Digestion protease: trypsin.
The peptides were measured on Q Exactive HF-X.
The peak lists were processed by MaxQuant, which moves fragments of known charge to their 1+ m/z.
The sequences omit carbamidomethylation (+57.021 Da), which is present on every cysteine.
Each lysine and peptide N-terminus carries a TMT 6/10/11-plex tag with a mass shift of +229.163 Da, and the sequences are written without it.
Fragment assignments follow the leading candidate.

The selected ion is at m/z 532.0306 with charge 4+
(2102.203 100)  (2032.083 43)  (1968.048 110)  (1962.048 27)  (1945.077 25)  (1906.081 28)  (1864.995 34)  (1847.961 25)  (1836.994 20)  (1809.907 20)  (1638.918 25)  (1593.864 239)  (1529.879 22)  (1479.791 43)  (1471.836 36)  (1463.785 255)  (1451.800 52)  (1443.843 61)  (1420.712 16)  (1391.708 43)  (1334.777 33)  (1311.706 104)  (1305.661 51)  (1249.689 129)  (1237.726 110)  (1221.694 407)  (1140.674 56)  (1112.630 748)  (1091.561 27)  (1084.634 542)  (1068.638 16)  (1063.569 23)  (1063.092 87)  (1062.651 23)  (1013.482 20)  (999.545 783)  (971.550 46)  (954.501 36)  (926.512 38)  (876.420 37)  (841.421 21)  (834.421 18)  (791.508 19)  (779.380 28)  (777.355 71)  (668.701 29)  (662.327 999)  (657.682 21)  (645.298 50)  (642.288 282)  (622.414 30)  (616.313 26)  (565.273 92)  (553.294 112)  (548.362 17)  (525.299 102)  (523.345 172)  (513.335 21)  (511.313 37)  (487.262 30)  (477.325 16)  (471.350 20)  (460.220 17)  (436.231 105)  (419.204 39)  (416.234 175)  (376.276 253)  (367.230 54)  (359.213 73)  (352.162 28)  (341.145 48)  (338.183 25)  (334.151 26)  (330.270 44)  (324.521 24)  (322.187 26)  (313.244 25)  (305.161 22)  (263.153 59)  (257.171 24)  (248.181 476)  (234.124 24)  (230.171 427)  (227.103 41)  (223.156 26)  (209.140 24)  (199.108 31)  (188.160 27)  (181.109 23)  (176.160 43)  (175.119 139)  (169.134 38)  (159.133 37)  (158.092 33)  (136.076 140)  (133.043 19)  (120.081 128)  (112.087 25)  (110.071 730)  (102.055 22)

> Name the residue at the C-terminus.
R, arginine.

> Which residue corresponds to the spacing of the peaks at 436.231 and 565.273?
The residue mass of glutamate (E) is 129.043, which matches the gap of 129.042.

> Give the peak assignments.
175.119 is y1, 322.187 is y2, 436.231 is y3, 565.273 is y4, 662.327 is y5, 777.355 is y6, 876.420 is y7, 1013.482 is y8, 367.230 is b1, 642.288 is b3, 999.545 is b4, 1112.630 is b5, 1249.689 is b6, 1463.785 is b8, 158.092 is y1-NH3, 305.161 is y2-NH3, 419.204 is y3-NH3, 645.298 is y5-NH3, 971.550 is a4, 1084.634 is a5, 1221.694 is a6, 199.108 is internal PE-CO, 227.103 is internal PE, 341.145 is internal PEN, 352.162 is internal HVD, 471.350 is internal KL, 102.055 is immonium E, 110.071 is immonium H, 112.087 is immonium R-NH3, 120.081 is immonium F, 133.043 is immonium C(cam), 230.171 is whole tag

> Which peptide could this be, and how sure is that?
HCDKLHVDPENFR, 99%

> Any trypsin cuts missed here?
Yes: after K4 (1 in all).

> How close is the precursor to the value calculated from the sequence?
The error is -0.3 ppm, given a calculated m/z of 532.0308.

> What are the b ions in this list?
b1, b3, b4, b5, b6 and b8.